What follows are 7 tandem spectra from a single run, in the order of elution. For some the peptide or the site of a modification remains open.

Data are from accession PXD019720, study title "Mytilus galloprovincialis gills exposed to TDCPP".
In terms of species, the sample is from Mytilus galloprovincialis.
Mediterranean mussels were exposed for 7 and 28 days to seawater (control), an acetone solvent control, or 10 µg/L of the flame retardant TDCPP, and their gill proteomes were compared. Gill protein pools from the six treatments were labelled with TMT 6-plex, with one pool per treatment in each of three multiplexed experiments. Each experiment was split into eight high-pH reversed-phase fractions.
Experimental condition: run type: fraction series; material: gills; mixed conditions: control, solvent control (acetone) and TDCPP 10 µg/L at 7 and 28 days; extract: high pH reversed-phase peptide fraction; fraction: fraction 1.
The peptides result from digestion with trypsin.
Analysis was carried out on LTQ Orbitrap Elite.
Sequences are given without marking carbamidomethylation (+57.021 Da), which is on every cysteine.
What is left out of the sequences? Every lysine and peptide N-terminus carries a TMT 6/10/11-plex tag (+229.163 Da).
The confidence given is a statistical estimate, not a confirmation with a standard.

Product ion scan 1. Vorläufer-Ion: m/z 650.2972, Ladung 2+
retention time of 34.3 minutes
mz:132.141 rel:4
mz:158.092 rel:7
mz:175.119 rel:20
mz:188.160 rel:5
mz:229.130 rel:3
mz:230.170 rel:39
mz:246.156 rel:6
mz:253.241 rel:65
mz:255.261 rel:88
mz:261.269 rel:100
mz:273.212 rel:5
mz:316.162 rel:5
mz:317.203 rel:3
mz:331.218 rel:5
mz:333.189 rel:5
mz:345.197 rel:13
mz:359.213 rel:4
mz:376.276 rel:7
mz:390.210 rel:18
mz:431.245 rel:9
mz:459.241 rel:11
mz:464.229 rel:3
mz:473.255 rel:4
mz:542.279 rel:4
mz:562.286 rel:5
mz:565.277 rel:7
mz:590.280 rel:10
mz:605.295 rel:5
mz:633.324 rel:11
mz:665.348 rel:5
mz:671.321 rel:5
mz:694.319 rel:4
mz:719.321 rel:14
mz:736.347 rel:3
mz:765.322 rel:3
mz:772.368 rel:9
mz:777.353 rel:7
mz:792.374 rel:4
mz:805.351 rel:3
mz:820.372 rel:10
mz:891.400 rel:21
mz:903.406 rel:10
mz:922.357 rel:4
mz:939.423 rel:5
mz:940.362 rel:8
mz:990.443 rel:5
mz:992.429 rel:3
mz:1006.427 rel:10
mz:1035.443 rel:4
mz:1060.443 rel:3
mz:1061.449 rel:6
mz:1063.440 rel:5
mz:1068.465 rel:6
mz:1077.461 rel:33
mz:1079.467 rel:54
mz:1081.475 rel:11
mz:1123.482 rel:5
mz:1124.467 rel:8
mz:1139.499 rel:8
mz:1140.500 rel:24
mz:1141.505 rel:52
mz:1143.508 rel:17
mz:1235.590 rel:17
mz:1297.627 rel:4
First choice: DNMETM(ox)SAR
Est. probability: 0.65
Close rivals: DNM(ox)ETMSAR (confidence 0.25)
Annotated peaks under the best match: y1-NH3 (158.092) | y1 (175.119) | y2-NH3 (229.130) | intact tag (230.170) | y2 (246.156) | y3-NH3 (316.162) | a1 (317.203) | y3 (333.189) | b1 (345.197) | a2 (431.245) | b2 (459.241) | a3 (562.286) | b3 (590.280) | b4 (719.321) | y7-CH4SO (777.353) | a5 (792.374) | b5 (820.372) | y8-CH4SO (891.400) | b6-CH4SO (903.406) | b7-CH4SO (990.443)

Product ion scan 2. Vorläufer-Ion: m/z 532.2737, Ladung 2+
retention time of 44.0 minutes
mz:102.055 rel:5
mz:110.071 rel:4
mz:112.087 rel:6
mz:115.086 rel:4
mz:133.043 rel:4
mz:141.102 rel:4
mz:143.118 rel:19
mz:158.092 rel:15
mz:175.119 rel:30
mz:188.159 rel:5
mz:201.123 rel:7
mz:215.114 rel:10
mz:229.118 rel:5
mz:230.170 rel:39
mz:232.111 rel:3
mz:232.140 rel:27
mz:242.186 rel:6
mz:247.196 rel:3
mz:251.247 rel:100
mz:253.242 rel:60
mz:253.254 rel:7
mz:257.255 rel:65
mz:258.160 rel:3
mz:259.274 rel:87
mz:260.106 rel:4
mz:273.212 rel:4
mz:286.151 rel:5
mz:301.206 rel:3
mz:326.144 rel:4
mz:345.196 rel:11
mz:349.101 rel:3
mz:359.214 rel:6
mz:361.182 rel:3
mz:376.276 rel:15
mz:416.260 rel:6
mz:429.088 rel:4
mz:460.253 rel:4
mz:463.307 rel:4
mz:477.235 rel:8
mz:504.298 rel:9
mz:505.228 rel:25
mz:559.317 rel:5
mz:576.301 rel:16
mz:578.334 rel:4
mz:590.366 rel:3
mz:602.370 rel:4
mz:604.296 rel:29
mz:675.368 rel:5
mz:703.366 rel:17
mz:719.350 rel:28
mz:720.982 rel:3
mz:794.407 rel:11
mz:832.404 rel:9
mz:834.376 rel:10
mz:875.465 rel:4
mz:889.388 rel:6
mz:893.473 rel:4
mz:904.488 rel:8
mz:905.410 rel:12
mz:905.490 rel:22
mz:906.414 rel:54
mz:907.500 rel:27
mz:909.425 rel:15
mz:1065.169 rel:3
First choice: DCVVEGR
Est. probability: 0.99
Mods: only the fixed ones
Elemental formula: C40[13C]4H75N12[15N]O15S
Precursor error: -0.2 ppm
Share of listed intensity explained: 32%
Bond coverage: 6 of 6
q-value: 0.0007
Order not shown by the fragments: none
Annotated peaks: E immonium (102.055) | R-NH3 immonium (112.087) | C(cam) immonium (133.043) | y1-NH3 (158.092) | y1 (175.119) | y2-NH3 (215.114) | intact tag (230.170) | y2 (232.140) | b1 (345.196) | y3 (361.182) | y4 (460.253) | a2 (477.235) | b2 (505.228) | y5 (559.317) | a3 (576.301) | b3 (604.296) | a4 (675.368) | b4 (703.366) | y6 (719.350) | b5 (832.404)

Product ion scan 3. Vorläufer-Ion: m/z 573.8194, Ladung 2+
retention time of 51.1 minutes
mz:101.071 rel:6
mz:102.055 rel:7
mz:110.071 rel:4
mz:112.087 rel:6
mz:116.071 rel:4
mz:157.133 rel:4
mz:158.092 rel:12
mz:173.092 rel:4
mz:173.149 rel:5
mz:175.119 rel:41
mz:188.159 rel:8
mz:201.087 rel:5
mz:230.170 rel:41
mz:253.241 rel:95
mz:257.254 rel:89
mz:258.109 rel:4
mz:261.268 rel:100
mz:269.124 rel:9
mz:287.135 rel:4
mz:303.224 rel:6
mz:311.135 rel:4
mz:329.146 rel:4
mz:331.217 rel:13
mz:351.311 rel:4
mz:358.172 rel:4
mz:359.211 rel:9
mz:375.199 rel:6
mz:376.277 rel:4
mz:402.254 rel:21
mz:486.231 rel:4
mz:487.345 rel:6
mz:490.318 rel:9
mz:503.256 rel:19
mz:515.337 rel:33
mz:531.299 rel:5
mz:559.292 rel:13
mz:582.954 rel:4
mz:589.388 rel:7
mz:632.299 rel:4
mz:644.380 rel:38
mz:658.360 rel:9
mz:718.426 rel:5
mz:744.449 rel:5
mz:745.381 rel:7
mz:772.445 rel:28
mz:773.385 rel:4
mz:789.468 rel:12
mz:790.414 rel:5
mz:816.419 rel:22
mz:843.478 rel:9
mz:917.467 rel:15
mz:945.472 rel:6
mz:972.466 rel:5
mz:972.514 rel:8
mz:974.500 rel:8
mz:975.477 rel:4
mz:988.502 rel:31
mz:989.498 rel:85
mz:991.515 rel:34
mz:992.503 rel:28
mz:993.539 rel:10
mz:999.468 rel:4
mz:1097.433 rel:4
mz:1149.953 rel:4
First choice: TALEQAER
Est. probability: 0.99
Mods: only the fixed ones
Elemental formula: C45[13C]4H84N13[15N]O17
Precursor error: -0.1 ppm
Share of listed intensity explained: 35%
Bond coverage: 7 of 7
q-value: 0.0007
Order not shown by the fragments: none
Annotated peaks: Q immonium (101.071) | E immonium (102.055) | R-NH3 immonium (112.087) | y1-NH3 (158.092) | y1 (175.119) | intact tag (230.170) | y2-NH3 (287.135) | a1 (303.224) | internal-EQA-H2O (311.135) | internal-EQA (329.146) | b1 (331.217) | y3-NH3 (358.172) | y3 (375.199) | b2 (402.254) | y4-NH3 (486.231) | a3 (487.345) | y4 (503.256) | b3 (515.337) | y5 (632.299) | b4 (644.380) | a5 (744.449) | y6 (745.381) | b5 (772.445) | y7 (816.419) | b6 (843.478) | b7 (972.514)

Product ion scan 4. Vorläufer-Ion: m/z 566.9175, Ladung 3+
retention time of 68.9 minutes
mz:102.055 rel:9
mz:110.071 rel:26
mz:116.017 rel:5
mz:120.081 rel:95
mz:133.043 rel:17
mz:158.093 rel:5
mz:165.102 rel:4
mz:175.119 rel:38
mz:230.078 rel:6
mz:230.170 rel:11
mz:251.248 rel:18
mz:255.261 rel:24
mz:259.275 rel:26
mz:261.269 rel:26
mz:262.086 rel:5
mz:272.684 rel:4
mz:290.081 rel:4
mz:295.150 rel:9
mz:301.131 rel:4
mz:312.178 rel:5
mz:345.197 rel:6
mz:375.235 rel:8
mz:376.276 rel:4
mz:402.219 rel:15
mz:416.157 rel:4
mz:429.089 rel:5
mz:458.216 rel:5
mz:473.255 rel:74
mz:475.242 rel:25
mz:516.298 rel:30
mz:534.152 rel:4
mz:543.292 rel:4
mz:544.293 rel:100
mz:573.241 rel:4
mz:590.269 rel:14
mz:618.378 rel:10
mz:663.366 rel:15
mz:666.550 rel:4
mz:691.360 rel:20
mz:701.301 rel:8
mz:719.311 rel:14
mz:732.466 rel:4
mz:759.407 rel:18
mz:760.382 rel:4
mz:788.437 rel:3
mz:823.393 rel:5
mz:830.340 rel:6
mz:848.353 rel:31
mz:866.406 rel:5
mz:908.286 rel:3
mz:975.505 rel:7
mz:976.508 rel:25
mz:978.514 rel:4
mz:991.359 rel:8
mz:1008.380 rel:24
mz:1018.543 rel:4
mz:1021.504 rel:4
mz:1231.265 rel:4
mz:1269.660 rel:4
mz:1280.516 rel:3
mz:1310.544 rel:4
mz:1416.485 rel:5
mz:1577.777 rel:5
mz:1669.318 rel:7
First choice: DGAAFCEEDYHR
Est. probability: 0.99
Mods: only the fixed ones
Elemental formula: C69[13C]4H104N19[15N]O25S
Precursor error: -0.0 ppm
Share of listed intensity explained: 70%
Bond coverage: 11 of 11
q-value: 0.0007
Order not shown by the fragments: none
Annotated peaks: E immonium (102.055) | H immonium (110.071) | F immonium (120.081) | C(cam) immonium (133.043) | y1-NH3 (158.093) | y1 (175.119) | intact tag (230.170) | internal-CE-CO (262.086) | internal-CE (290.081) | y2-NH3 (295.150) | internal-YH (301.131) | y2 (312.178) | b1 (345.197) | b2 (402.219) | internal-DYH (416.157) | y3-NH3 (458.216) | b3 (473.255) | y3 (475.242) | a4 (516.298) | internal-CEED (534.152) | b4 (544.293) | y4-NH3 (573.241) | y4 (590.269) | a5 (663.366) | b5 (691.360) | y5-H2O (701.301) | y5 (719.311) | y6-H2O (830.340) | y6 (848.353) | y7-NH3 (991.359) | y7 (1008.380)

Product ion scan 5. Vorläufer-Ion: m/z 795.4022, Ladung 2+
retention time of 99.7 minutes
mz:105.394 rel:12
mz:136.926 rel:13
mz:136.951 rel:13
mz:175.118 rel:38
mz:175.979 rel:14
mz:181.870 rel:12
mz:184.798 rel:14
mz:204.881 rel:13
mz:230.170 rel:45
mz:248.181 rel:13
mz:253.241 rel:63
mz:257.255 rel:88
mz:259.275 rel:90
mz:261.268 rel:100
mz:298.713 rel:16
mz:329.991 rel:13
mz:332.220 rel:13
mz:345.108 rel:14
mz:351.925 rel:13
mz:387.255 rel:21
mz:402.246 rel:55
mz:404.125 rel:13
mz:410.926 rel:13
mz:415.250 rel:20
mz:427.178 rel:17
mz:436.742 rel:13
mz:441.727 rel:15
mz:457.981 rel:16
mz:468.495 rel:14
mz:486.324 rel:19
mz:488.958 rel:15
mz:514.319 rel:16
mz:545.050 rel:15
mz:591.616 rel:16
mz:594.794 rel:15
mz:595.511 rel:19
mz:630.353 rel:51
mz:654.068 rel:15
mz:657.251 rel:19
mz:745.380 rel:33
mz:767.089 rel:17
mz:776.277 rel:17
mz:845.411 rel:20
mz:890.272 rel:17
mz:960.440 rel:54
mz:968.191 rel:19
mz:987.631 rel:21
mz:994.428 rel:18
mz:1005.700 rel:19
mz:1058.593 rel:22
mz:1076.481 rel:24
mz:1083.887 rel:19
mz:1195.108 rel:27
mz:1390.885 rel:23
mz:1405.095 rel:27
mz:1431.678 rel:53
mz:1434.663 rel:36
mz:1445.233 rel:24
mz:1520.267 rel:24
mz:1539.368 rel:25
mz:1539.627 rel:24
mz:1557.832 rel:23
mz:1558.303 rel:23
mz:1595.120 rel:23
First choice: GQVSEDDLDNLR
Est. probability: 0.99
Mods: only the fixed ones
Elemental formula: C62[13C]4H109N18[15N]O26
Precursor error: +0.2 ppm
Share of listed intensity explained: 24%
Bond coverage: 6 of 11
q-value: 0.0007
Order not shown by the fragments: G1-Q2, S4-D6, L8-D9, N10-L11
Annotated peaks: y1 (175.118) | intact tag (230.170) | a2 (387.255) | y3 (402.246) | b2 (415.250) | a3 (486.324) | b3 (514.319) | y5 (630.353) | y6 (745.380) | b6 (845.411) | b7 (960.440) | y9 (1076.481)

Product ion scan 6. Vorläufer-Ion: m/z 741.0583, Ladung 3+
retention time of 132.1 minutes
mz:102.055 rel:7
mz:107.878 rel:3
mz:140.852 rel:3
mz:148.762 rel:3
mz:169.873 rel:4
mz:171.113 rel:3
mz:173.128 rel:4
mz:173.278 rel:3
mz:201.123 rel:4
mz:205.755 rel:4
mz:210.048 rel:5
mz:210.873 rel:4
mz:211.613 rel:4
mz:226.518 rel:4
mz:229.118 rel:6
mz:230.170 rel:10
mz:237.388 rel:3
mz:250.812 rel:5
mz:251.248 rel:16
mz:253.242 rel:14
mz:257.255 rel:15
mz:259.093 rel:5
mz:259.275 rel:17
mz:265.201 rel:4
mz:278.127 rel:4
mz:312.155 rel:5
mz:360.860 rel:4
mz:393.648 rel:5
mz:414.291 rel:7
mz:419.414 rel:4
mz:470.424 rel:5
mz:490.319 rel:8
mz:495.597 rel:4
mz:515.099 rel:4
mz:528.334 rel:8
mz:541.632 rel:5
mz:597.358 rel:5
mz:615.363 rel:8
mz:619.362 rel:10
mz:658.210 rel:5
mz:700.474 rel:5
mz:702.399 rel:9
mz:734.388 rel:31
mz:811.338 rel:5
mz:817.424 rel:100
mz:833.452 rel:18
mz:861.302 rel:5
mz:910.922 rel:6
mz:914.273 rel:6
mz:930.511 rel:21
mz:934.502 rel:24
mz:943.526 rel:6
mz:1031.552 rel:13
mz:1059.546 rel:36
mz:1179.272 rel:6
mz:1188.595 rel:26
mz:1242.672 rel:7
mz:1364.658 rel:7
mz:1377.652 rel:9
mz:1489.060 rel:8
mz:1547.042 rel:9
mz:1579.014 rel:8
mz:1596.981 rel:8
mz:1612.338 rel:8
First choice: LANSSDLEEVTVDENK
Est. probability: 0.99
Mods: only the fixed ones
Elemental formula: C88[13C]8H159N21[15N]2O36
Precursor error: +0.2 ppm
Share of listed intensity explained: 58%
Bond coverage: 13 of 15
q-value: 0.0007
Order not shown by the fragments: L1-A2, N15-K16
Annotated peaks: E immonium (102.055) | internal-VT-CO (173.128) | internal-VT (201.123) | internal-DL (229.118) | intact tag (230.170) | internal-EE (259.093) | b2 (414.291) | y2 (490.319) | b3 (528.334) | b4-H2O (597.358) | b4 (615.363) | y3 (619.362) | b5 (702.399) | y4 (734.388) | b6 (817.424) | y5 (833.452) | b7 (930.511) | y6 (934.502) | a8 (1031.552) | b8 (1059.546) | b9 (1188.595)

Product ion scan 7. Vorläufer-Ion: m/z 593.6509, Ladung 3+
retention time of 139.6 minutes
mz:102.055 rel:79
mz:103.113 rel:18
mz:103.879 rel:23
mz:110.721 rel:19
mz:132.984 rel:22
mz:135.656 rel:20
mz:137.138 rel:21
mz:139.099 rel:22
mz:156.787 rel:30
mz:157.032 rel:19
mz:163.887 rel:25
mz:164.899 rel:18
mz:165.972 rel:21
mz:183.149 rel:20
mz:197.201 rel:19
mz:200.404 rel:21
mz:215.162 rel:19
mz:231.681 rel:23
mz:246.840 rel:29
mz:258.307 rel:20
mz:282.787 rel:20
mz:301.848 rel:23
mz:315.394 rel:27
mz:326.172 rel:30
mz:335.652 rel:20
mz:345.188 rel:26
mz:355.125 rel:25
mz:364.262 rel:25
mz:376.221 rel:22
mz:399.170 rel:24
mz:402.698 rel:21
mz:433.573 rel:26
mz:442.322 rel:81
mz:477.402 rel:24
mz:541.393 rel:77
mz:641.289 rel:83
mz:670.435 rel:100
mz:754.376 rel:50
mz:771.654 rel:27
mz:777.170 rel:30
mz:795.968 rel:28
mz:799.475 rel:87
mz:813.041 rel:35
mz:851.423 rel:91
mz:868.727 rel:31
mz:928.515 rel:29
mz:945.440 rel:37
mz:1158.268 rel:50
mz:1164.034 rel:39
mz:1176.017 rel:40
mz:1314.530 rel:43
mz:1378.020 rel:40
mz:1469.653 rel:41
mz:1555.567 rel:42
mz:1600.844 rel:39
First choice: LVVEEEPLDYTSR
Est. probability: 0.99
Mods: only the fixed ones
Elemental formula: C76[13C]4H128N17[15N]O27
Precursor error: +0.4 ppm
Share of listed intensity explained: 38%
Bond coverage: 7 of 12
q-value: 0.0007
Order not shown by the fragments: L1-V2, D9-R13
Annotated peaks: E immonium (102.055) | internal-PLD (326.172) | y3-H2O (345.188) | b2 (442.322) | b3 (541.393) | y5 (641.289) | b4 (670.435) | y6 (754.376) | b5 (799.475) | y7 (851.423) | b6 (928.515)